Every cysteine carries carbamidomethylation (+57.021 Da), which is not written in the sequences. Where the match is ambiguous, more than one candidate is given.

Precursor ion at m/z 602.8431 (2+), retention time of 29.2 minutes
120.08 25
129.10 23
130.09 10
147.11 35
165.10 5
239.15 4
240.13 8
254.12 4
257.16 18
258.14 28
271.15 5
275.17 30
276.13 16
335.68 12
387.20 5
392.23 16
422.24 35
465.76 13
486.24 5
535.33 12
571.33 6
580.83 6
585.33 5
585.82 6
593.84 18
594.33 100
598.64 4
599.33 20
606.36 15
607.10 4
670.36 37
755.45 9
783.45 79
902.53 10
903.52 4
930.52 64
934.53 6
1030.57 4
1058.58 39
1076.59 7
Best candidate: NRSQIALFQK
How sure: 0.99
Modifications: none; Formula: C53H89N17O15; Mass error: -0.6 ppm; Order not shown by the fragments: N1-R2, S3-Q4
Peak assignments: 147.11 y_1, 275.17 y_2, 422.24 y_3, 535.33 y_4, 606.36 y_5, 934.53 y_8, 271.15 b_2, 486.24 b_4, 599.33 b_5, 670.36 b_6, 335.68 b_6^2, 783.45 b_7, 392.23 b_7^2, 930.52 b_8, 465.76 b_8^2, 1058.58 b_9, 129.10 y_1-18, 130.09 y_1-17, 257.16 y_2-18, 258.14 y_2-17, 254.12 b_2-17, 571.33 a_5, 755.45 a_7, 902.53 a_8, 593.84 prec-18^2, 594.33 prec-17^2, 276.13 internal FQ, 120.08 imm F

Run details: Sample conditions: run type: standard. Precursors were fragmented using HCD. Origin: chemical peptide synthesis.